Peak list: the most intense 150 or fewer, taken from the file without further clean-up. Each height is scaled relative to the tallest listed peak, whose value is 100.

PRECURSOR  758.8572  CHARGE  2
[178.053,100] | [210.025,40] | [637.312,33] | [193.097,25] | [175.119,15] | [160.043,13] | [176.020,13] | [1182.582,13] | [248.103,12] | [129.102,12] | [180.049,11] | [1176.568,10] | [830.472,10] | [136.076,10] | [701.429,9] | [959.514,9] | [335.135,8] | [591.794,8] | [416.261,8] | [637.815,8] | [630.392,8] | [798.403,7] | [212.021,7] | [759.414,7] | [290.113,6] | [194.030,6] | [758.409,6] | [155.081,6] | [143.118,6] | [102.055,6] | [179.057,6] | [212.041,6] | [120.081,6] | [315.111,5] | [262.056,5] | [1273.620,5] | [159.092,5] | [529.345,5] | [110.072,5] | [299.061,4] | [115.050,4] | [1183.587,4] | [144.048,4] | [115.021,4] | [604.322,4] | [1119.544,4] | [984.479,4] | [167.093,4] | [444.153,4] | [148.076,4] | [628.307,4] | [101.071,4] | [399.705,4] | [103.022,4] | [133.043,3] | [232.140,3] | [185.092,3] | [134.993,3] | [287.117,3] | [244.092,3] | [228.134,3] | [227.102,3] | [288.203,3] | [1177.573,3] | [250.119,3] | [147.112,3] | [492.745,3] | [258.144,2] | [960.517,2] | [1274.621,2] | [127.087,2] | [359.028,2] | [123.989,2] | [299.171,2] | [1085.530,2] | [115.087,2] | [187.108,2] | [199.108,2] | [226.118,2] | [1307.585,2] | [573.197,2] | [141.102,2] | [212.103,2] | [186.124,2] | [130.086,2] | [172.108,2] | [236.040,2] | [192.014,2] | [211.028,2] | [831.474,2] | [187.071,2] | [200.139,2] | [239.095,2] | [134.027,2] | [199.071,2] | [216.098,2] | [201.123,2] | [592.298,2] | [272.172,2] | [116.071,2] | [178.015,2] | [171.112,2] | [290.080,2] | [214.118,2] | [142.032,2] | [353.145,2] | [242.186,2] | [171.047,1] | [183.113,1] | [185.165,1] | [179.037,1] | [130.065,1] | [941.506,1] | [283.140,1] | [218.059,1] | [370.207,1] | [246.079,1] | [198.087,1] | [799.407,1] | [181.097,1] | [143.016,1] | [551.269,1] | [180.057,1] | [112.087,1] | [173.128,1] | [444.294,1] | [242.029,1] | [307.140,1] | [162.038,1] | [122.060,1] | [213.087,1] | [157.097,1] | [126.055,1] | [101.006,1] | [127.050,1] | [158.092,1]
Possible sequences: {"GGEPGC[Carbamidomethyl]EEATLGALR": "99%"}
Theoretical neutral mass: 1515.6988 Da | Bond coverage: 12 of 14 | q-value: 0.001 | Precursor neutral mass: 1515.700 Da | Order taken from the database: G12-A13
Fragment annotation: 175.119 [y1+]; 288.203 [y2+]; 416.261 [y4+]; 529.345 [y5+]; 630.392 [y6+]; 701.429 [y7+]; 830.472 [y8+]; 959.514 [y9+]; 1119.544 [y10+]; 1176.568 [y11+]; 1273.620 [y12+]; 637.312 [y12++]; 115.050 [b2+]; 244.092 [b3+]; 158.092 [y1-NH3+]; 941.506 [y9-H2O+]; 551.269 [y10-H2O++]; 628.307 [y12-H2O++]; 216.098 [a3+]; 315.111 [PGC[Carbamidomethyl] internal]; 444.153 [EPGC[Carbamidomethyl] internal]; 573.197 [PGC[Carbamidomethyl]EE internal]; 102.055 [immonium E]; 112.087 [immonium R-NH3]; 133.043 [immonium C(cam)]; 637.815 [y12++ isotope]; 831.474 [y8+ isotope]; 960.517 [y9+ isotope]; 1177.573 [y11+ isotope]; 1274.621 [y12+ isotope]

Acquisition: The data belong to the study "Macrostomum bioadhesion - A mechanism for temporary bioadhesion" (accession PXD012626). The biological source of the sample is Macrostomum lignano. Sample details: strain: DV1; material: adhesive footprints. The digestion used trypsin. MS instrument: Q Exactive | fragmentation: HCD.